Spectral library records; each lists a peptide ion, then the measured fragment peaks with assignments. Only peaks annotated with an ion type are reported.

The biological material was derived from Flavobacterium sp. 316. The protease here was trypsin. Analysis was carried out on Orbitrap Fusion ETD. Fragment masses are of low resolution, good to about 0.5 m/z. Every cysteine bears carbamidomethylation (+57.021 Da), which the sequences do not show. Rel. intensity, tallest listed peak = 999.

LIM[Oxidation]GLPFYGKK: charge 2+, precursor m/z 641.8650
<pre>
147.1 / 101 <y1>
199.2 / 978 <a2>
227.2 / 348 <b2>
332.3 / 192 <y3>
346.3 / 99 <a3>
374.2 / 110 <b3>
403.3 / 99 <a4>
431.2 / 185 <b4>
495.3 / 136 <y4>
516.2 / 73 <a5>
739.4 / 999 <y6>
740.4 / 409 <y6 13C>
852.7 / 92 <y7>
909.6 / 473 <y8>
910.5 / 226 <y8 13C>
1056.6 / 330 <y9>
1057.5 / 260 <y9 13C>
</pre>
Probability: 99%

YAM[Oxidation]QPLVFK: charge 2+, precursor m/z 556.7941
<pre>
120.2 / 157 <immonium F>
129.1 / 408 <y1-H2O>
147.1 / 581 <y1>
207.2 / 999 <a2>
235.1 / 339 <b2>
276.2 / 415 <y2-H2O>
294.2 / 655 <y2>
382.1 / 202 <b3>
393.3 / 357 <y3>
585.4 / 126 <y5-H2O>
603.4 / 786 <y5>
604.4 / 301 <y5 13C>
713.4 / 170 <y6-H2O>
714.4 / 389 <y6-NH3>
715.4 / 151 <y6-NH3 13C>
878.5 / 152 <y7>
</pre>
Probability: 99%

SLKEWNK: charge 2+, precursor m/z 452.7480
<pre>
129.1 / 842 <y1-H2O>
147.1 / 124 <y1>
159.0 / 35 <immonium W>
173.1 / 999 <a2>
201.2 / 69 <b2>
243.3 / 27 <y2-H2O>
244.1 / 56 <y2-NH3>
261.2 / 148 <y2>
301.2 / 41 <a3>
447.2 / 112 <y3>
448.3 / 32 <y3 13C>
458.4 / 58 <b4>
558.3 / 75 <y4-H2O>
576.2 / 157 <y4>
577.3 / 44 <y4 13C>
687.4 / 55 <y5-NH3>
704.4 / 278 <y5>
705.4 / 68 <y5 13C>
</pre>
Probability: 95%

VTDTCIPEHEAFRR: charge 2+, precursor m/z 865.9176
<pre>
173.1 / 184 <a2>
175.1 / 707 <y1>
521.6 / 372 <y8++>
549.2 / 333 <y4>
550.4 / 150 <y4 13C>
577.1 / 246 <b5>
578.2 / 280 <y9++>
658.1 / 133 <y10++>
708.5 / 999 <y11++>
815.5 / 248 <y6>
816.6 / 274 <y13++>
857.3 / 469 <p-H2O++>
1041.5 / 414 <y8>
1042.6 / 322 <y8 13C>
</pre>
Probability: 99%